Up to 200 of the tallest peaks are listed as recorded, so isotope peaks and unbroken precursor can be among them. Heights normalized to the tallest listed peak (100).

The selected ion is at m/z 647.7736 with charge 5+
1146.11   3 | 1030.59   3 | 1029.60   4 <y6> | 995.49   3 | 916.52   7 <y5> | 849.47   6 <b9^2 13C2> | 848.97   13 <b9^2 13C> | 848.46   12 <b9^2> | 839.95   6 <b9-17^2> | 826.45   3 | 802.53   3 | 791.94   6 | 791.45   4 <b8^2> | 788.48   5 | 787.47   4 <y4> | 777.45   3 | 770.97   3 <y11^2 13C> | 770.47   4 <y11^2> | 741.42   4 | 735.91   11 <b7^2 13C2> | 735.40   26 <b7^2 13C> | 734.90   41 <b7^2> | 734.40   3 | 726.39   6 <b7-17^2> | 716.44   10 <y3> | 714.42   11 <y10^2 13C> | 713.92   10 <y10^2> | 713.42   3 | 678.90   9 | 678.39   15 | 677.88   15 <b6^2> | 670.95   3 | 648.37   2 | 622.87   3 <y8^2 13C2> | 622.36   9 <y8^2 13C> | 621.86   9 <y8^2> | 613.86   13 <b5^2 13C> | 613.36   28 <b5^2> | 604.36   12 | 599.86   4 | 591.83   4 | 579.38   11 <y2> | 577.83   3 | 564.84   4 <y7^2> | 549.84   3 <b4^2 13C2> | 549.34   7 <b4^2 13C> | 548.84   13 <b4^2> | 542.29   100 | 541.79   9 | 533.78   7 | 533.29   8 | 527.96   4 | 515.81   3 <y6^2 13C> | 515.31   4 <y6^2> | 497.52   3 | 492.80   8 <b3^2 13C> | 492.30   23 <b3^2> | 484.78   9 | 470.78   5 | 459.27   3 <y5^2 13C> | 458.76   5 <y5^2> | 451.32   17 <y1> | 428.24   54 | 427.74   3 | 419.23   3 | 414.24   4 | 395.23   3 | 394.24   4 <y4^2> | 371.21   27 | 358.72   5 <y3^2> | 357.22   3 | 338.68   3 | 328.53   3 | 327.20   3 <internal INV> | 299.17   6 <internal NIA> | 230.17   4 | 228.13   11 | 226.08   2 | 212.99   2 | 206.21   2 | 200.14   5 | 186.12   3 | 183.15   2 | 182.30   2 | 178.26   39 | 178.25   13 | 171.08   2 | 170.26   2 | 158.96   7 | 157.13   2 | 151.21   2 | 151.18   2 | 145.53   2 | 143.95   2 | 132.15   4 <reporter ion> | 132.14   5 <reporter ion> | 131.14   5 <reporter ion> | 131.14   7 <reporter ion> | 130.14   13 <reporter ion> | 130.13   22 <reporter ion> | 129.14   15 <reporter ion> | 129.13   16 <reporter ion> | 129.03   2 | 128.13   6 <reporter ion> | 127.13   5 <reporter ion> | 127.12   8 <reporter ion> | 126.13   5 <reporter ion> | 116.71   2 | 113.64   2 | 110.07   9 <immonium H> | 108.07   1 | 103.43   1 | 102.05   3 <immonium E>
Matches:
- (tmtpro)-MK(tmtpro)DLEENLNIAINVIEAHQK(tmtpro) (99%)
Elemental formula: C124[13C]21H243N31[15N]6O42S; Calculated monoisotopic mass: 3233.8264 Da; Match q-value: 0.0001; Organism: Mus musculus; Measured neutral mass: 3233.832 Da; Residues whose order the peaks leave open: M1-D3, A11-I12

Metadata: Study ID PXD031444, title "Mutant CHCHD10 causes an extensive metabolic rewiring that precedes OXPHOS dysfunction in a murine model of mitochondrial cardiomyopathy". Material from Mus musculus was analysed. Experimental condition: material: heart. Proteins were subjected to digestion with trypsin. The instrument was Orbitrap Fusion Lumos, and the fragmentation method was HCD.